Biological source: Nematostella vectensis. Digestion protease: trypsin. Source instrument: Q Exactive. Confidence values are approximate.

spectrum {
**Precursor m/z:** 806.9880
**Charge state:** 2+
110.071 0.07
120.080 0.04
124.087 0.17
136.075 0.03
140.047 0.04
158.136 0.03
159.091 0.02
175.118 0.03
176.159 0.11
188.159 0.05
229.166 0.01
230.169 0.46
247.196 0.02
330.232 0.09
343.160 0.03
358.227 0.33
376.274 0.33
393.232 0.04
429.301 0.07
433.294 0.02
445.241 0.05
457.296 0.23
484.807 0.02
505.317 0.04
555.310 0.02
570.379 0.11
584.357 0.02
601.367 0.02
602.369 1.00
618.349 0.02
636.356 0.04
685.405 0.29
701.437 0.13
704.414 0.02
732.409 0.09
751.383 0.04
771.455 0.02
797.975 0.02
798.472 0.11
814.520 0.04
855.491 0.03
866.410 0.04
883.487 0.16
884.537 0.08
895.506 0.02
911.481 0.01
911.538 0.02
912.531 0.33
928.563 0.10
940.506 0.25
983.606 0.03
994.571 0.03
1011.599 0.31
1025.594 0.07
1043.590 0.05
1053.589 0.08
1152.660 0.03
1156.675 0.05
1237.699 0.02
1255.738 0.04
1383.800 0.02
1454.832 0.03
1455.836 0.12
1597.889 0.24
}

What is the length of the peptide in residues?
Residues: 10.

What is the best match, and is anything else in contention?
(+229.16)-QVLDNLVPEK(+229.16) (confidence 0.99)

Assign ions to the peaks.
y3 602.369
whole tag 230.169
b1 358.227
y1 376.274
b6 912.531
b7 1011.599
b4 685.405
b2 457.296
y4 701.437
b3 570.379
precursor-17^2 798.472
y6 928.563
a1 330.232
a6 884.537
a2 429.301
y7 1043.590
y8 1156.675
y2 505.317
y9 1255.738
y5 814.520
internal-LDN 343.160
a7 983.606
b7-17 994.571
y6-17 911.538
y3-18 584.357
b6-17 895.506
b9 1237.699
precursor-18^2 797.975

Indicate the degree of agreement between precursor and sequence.
We calculate m/z 806.9874, so the error is +0.8 ppm.